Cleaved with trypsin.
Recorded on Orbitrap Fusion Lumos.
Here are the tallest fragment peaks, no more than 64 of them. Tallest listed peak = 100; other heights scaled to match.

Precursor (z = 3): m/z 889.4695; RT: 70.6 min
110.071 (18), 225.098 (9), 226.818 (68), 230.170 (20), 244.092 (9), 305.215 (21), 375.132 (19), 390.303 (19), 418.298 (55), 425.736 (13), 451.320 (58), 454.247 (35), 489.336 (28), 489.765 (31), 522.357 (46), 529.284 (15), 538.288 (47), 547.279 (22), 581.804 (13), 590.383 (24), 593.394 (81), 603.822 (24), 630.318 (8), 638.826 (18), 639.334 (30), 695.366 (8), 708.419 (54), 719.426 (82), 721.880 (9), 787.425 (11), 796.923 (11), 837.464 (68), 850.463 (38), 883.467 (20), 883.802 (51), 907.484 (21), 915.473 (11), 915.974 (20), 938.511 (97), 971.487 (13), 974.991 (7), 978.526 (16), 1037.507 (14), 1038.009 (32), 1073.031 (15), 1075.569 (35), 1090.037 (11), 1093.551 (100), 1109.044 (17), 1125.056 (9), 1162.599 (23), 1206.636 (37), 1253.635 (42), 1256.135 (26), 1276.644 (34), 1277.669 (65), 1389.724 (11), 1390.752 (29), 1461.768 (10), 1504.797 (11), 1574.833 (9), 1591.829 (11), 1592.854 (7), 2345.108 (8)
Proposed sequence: [TMTpro]-LATEMGADLAINSHTEDAAK[TMTpro] (0.99)
Modifications: a TMTpro tag on the N-terminus and a TMTpro tag on K20
Chemical formula: C101[13C]14H190N26[15N]4O39S
Theoretical neutral mass: 2665.3878 Da
Precursor mass error: -0.4 ppm
Cleavages seen: 19 of 19
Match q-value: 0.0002
Neutral mass: 2665.387 Da
Order taken from the database: none
Fragment ions: imm H = 110.071; int. SH = 225.098; int. GAD = 244.092; cleaved tag = 305.215; int. MGAD = 375.132; a1 = 390.303; b1 = 418.298; y1 = 451.320; b2 = 489.336; y2 = 522.357; y7-H2O++ = 529.284; y7++ = 538.288; y8++ = 581.804; b3 = 590.383; y3 = 593.394; y9-NH3++ = 630.318; y9++ = 638.826; y10++ = 695.366; y4 = 708.419; b4 = 719.426; y11-H2O++ = 721.880; y12++ = 787.425; y5 = 837.464; b5 = 850.463; prec-H2O+++ = 883.467; prec-NH3+++ = 883.802; b6 = 907.484; b15++ = 915.473; b15++ M+1 = 915.974; y6 = 938.511; b16-NH3++ = 971.487; b7 = 978.526; b17++ = 1037.507; b17++ M+1 = 1038.009; b18++ = 1073.031; y7 = 1075.569; b8 = 1093.551; y19++ = 1125.056; y8 = 1162.599; b9 = 1206.636; y9 = 1276.644; b10 = 1277.669; y10 = 1389.724; b11 = 1390.752; b12 = 1504.797; b13 = 1591.829